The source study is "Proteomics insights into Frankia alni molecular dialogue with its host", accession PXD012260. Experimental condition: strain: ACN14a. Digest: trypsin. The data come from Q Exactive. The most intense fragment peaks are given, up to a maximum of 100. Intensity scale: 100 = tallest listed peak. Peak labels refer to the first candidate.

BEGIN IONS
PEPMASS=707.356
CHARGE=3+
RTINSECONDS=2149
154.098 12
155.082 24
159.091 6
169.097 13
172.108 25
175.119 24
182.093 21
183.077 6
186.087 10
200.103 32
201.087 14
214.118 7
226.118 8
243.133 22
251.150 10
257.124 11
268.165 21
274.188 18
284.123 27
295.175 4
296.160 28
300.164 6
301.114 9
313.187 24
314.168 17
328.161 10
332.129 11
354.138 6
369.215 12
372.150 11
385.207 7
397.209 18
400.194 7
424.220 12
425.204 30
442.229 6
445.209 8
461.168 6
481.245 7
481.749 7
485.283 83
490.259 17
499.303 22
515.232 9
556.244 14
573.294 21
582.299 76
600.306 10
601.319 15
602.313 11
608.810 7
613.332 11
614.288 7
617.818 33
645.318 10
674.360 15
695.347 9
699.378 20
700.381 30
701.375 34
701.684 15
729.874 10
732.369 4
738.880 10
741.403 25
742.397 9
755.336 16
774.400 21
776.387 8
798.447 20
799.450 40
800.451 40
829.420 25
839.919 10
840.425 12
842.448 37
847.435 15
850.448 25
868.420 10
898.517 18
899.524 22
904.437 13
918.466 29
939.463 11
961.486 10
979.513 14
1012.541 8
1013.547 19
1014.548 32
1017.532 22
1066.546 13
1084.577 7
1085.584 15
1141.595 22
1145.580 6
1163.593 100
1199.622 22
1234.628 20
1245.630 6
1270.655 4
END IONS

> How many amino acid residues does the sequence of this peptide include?
It contains 19 residues.

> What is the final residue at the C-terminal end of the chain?
Arginine, R.

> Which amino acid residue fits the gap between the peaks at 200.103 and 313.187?
A residue mass of 113.084, that of leucine or isoleucine (L/I), matches the observed gap of 113.084.

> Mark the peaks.
1163.59 (y10); 582.30 (y10++); 842.45 (y7); 617.82 (y11++); 200.10 (b2); 425.20 (b4-NH3); 296.16 (b3-NH3); 172.11 (a2); 741.40 (y6); 175.12 (y1); 313.19 (b3); 243.13 (internal IE); 499.30 (y4); 774.40 (y14++); 573.29 (y10-H2O++); 182.09 (b2-H2O); 1234.63 (y11); 274.19 (y2); 314.17 (internal AIE); 490.26 (y8++); 755.34 (b7-H2O); 701.68 (precursor-NH3+++); 674.36 (y12++); 979.51 (y8); 201.09 (internal AE); 556.24 (b5-NH3); 169.10 (internal AP); 904.44 (y16++); 1066.55 (y9); 840.43 (y15++ iso1); 369.22 (internal LAPS); 424.22 (b4-H2O); 332.13 (internal EMA); 939.46 (b9-H2O); 729.87 (y13-H2O++); 839.92 (y15++); 738.88 (y13++); 868.42 (b8-H2O); 961.49 (y8-H2O); 226.12 (internal PQ); 445.21 (internal AIEM); 481.75 (y8-NH3++); 385.21 (internal AELA); 608.81 (y11-H2O++); 1145.58 (y10-H2O); 183.08 (b2-NH3); 442.23 (b4); 461.17 (internal EMAE); 295.18 (b3-H2O)

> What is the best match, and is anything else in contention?
1. QAIEMAELAPSHTQNPQVR | very high, 99%
Probable co-eluting peptide: AAAGGADVVVDPVGGR, charge 2, m/z 705.87; its peaks: 214.12 (b3); 328.16 (b5); 485.28 (y5); 600.31 (y6); 699.38 (y7); 798.45 (y8); 1012.54 (y10)